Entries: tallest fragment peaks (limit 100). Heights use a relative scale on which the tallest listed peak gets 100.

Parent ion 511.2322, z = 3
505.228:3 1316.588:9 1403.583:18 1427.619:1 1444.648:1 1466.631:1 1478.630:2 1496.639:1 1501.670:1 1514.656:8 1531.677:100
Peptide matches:
#1 SQYEQLAEQNRK + a calcium ion in place of two protons (+37.947 Da) (site open), 0.40
#2 other, 0.60
Peak identities:
505.228: p-H2O+++
1316.588: y10
1427.619: y11-NH3
1444.648: y11
1531.677: p

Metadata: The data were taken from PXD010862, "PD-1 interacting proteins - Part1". Sample source (organism): Mus musculus. The sample: material: CD4+ effector T cells; extract: Strep-Tactin affinity purification of PD-1 complexes. The peptides come from proteins digested with trypsin. Run on Orbitrap Fusion Lumos. These are deconvoluted peaks, so an ion of higher charge, the precursor included, can appear at its 1+ m/z.